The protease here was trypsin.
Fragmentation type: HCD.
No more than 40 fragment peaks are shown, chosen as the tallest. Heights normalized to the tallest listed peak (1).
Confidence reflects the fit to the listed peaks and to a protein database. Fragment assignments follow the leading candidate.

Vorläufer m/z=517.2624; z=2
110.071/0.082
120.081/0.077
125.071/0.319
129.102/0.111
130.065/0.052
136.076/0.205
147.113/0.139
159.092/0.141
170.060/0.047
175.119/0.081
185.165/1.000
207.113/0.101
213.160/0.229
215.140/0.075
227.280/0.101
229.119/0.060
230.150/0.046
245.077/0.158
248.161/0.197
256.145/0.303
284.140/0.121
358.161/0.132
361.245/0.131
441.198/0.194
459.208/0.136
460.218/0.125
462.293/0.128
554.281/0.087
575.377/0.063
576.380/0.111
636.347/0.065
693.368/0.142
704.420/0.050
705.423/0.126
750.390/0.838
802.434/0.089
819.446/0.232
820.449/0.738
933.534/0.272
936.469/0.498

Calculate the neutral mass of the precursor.
The calculation (m/z − 1.00728) × 2 returns 1032.510 Da.

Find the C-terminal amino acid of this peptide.
Arginine [R].

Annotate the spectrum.
y1 175.119
y6 636.347
y7 693.368
y8 750.390
y9 936.469
b2 284.140
a2 256.145
imm(F) 120.081
imm(W) 159.092

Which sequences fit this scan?
#1 PWGGGFGLSR (90%)